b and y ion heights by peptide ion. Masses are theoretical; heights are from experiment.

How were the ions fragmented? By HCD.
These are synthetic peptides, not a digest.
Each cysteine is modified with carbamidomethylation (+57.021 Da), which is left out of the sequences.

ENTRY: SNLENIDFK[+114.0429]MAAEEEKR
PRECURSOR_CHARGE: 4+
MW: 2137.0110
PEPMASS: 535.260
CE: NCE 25
Peak m/z,height %,Annotation
152.111,1,y2^2
175.119,4,y1
202.082,89,b2
216.632,1,y3^2
281.153,2,y4^2
303.214,8,y2
315.166,13,b3
345.674,3,y5^2
381.193,11,y6^2
402.536,15,y9^3
416.712,21,y7^2
432.257,4,y3
444.209,4,b4
451.559,36,y10^3
482.232,61,y8^2
489.901,39,y11^3
527.596,19,y12^3
558.252,6,b5
561.299,8,y4
565.610,47,y13^3
603.301,50,y9^2
608.625,38,y14^3
646.319,100,y15^3
671.336,5,b6
676.835,31,y10^2
684.334,7,y16^3
690.342,10,y5
734.348,79,y11^2
761.379,13,y6
786.363,3,b7
790.891,21,y12^2
832.416,8,y7
847.912,43,y13^2
853.888,2,b14^2
912.433,18,y14^2
918.409,3,b15^2
963.456,6,y8

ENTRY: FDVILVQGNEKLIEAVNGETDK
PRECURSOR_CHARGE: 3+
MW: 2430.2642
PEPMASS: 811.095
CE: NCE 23
Peak m/z,height %,Annotation
147.113,13,y1
263.103,26,b2
362.171,57,b3
475.255,37,b4
492.230,9,y4
549.251,13,y5
588.339,24,b5
622.338,13,b11^2
663.294,25,y6
678.880,26,b12^2
687.408,10,b6
735.422,10,b13^2
762.363,35,y7
808.910,43,y15^2
833.400,25,y8
872.939,35,y16^2
922.473,100,y17^2
962.443,68,y9
979.015,99,y18^2
1035.557,50,y19^2
1075.527,16,y10
1085.092,22,y20^2
1085.573,32,b20^2
1115.573,28,b10
1356.752,10,b12

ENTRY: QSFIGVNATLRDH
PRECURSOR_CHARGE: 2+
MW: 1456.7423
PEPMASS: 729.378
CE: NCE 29
Peak m/z,height %,Annotation
156.077,18,y1
216.098,27,b2
271.104,6,y2
363.166,45,b3
413.712,4,y7^2
427.205,10,y3
463.246,3,y8^2
476.250,9,b4
491.757,14,y9^2
533.272,4,b5
540.289,9,y4
548.299,11,y10^2
621.833,14,y11^2
632.340,1,b6
641.337,18,y5
651.844,13,b12^2
665.349,9,y12^2
712.374,35,y6
826.417,62,y7
925.485,18,y8
982.506,100,y9
1095.591,28,y10
1187.653,2,b11
1242.659,14,y11
1302.680,5,b12
1329.691,4,y12

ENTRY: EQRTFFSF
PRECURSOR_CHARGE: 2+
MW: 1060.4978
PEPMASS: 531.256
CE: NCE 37
Peak m/z,height %,Annotation
166.086,100,y1
253.118,34,y2
258.108,3,b2
400.187,2,y3
414.210,4,b3
515.257,9,b4
662.326,25,b5
809.394,17,b6

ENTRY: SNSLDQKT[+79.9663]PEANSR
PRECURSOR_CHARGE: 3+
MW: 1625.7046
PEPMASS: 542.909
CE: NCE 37
Peak m/z,height %,Annotation
175.119,8,y1
202.082,36,b2
262.151,3,y2
289.114,11,b3
337.167,15,y6^2
376.194,10,y3
447.231,30,y4
491.721,5,y8^2
576.274,19,y5
613.264,4,y10^2
669.806,3,y11^2
673.326,100,y6
713.322,3,y12^2
854.340,2,y7
982.435,2,y8